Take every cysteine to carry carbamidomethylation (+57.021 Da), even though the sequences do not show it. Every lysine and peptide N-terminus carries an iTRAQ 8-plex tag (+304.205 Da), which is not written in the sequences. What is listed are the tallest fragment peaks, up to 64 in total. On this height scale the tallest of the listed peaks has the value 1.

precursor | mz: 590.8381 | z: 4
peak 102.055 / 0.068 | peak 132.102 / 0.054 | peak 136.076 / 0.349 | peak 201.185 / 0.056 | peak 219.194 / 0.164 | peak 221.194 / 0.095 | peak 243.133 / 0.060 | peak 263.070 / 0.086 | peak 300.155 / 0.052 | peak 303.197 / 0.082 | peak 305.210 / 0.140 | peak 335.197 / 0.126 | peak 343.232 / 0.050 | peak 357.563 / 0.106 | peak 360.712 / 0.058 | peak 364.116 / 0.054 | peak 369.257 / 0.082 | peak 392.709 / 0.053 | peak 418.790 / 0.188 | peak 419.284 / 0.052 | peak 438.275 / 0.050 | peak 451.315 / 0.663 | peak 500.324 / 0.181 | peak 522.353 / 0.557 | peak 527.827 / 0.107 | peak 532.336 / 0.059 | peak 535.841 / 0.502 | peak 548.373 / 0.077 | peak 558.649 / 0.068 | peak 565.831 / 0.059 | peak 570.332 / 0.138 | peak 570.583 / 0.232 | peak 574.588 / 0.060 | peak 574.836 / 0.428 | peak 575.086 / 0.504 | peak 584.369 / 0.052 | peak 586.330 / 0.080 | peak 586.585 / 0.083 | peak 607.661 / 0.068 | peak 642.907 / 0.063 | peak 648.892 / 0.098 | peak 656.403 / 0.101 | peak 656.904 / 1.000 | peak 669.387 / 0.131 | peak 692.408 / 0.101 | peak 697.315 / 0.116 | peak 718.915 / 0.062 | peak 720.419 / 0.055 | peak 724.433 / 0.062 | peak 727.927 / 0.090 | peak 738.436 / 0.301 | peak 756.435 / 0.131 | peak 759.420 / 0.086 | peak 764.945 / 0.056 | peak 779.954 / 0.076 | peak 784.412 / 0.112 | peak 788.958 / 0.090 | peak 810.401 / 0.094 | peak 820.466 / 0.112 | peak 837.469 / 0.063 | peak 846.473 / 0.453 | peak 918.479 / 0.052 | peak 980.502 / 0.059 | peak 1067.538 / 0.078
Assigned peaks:
  451.32 y1
  522.35 y2
  669.39 y3
  335.20 y3 2+
  784.41 y4
  392.71 y4 2+
  369.26 b1 2+
  418.79 b2 2+
  500.32 b3 2+
  535.84 b4 2+
  656.90 b6 2+
  738.44 b7 2+
  788.96 b8 2+
  846.47 b9 2+
  303.20 y3-CH4SO 2+
  720.42 y4-CH4SO
  360.71 y4-CH4SO 2+
  779.95 b8-H2O 2+
  837.47 b9-H2O 2+
  574.84 precursor-CH4SO 4+
  586.33 precursor-H2O 4+
  243.13 internal IE
  263.07 internal DM(+15.99)
  364.12 internal TDM(+15.99)
  102.06 imm. E
  136.08 imm. Y
  305.21 tag ion
  575.09 precursor-CH4SO 4+ M+1
  586.59 precursor-H2O 4+ M+1
Putative IDs:
#1 KVYAIEYTDM(+15.99)AK, probability 0.99
Modified residues: oxidation on M10; Formula: C86[13C]21H174N23[15N]3O30S; Calculated mass: 2359.3225 Da; Bonds covered: 10 of 11; Protein's organism: Phaeodactylum tricornutum; Measured neutral mass: 2359.323 Da; Order not fixed by the main ion series: I5-E6

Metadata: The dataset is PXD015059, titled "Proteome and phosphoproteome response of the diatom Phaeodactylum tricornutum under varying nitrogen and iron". Species: Phaeodactylum tricornutum. Sample conditions: material: cells. Cleaved with trypsin. Acquisition was done on LTQ Orbitrap Velos.